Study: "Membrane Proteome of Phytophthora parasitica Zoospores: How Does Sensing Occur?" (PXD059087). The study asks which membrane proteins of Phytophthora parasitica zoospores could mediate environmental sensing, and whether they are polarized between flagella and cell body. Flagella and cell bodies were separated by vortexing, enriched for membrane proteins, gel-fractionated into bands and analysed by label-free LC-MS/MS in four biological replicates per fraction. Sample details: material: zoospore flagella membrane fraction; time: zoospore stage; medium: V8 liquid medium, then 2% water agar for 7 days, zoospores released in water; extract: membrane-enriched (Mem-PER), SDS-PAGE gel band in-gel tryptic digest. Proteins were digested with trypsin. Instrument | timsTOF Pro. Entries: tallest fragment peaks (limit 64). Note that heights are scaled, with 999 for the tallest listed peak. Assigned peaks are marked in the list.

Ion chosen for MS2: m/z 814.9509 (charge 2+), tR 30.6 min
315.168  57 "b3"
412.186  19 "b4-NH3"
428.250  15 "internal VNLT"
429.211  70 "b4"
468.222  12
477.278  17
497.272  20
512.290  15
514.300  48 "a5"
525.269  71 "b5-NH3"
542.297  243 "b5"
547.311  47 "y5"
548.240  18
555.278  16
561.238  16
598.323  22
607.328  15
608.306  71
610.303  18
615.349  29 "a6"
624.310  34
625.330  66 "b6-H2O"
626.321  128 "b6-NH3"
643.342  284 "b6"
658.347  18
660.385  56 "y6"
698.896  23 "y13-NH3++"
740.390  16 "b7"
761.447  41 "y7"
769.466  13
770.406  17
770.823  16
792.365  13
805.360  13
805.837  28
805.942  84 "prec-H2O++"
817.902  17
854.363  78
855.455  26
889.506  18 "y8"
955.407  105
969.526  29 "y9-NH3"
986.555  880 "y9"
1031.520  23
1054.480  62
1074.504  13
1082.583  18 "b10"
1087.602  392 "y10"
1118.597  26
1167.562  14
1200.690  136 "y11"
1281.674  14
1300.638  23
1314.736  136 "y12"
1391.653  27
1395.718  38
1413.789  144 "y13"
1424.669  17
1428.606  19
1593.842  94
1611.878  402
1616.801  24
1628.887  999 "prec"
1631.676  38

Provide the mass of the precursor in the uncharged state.
It comes to 1627.887 Da, via (m/z − 1.00728) × 2.

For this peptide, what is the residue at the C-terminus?
K, lysine.

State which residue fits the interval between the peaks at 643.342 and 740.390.
Taking the difference yields 97.048, in agreement with proline (P), residue mass 97.053.

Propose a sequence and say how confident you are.
TNVNLTPQTIAELSK - 0.99

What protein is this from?
4-hydroxy-tetrahydrodipicolinate synthase (AM587_10013520, W2JBS0), residues 142 to 156.